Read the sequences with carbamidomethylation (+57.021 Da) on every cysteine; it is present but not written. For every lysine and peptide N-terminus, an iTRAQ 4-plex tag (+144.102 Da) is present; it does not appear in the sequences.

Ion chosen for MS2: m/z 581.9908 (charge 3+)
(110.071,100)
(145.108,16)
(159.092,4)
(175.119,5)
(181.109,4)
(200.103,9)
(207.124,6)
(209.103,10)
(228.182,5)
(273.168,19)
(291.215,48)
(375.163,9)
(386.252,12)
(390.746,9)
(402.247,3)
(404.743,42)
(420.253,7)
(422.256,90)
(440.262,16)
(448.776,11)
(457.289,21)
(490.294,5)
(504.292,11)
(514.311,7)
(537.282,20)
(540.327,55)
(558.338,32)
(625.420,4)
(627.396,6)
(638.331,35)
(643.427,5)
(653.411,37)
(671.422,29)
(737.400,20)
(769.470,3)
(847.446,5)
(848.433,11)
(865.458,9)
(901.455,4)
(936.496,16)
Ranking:
* QIATLHAQVTDMK [confident, 99%]
Modifications: only the fixed ones | Theoretical neutral mass: 1742.9593 Da | Error: -5.0 ppm | Cleavages seen: 12 of 12 | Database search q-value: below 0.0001 | From protein: Myosin-9 (Myh9, Q8VDD5) | Position in protein: 1358-1370 | Precursor neutral mass: 1742.951 Da | Residues whose order the peaks leave open: none
Annotated peaks: 110.071 (immonium H), 145.108 (whole tag), 181.109 (int. HA-CO), 200.103 (int. AQ), 209.103 (int. HA), 273.168 (b1+), 291.215 (y1+), 386.252 (b2+), 404.743 (b6++), 422.256 (y2+), 440.262 (b7++), 457.289 (b3+), 504.292 (b8++), 537.282 (y3+), 540.327 (b4-H2O+), 558.338 (b4+), 638.331 (y4+), 643.427 (a5+), 653.411 (b5-H2O+), 671.422 (b5+), 737.400 (y5+), 847.446 (y6-H2O+), 848.433 (y6-NH3+), 865.458 (y6+), 936.496 (y7+)

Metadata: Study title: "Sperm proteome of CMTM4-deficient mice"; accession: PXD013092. This sample is of Mus musculus origin. Pooled sperm proteins reduced with DTT, alkylated with iodoacetamide, trypsin digested overnight, iTRAQ labelled; analysed on a Q Exactive. Sample details: material: sperm; itraq mix: Cmtm4 knockout and wild type. The peptides come from proteins digested with trypsin. Source instrument: Q Exactive.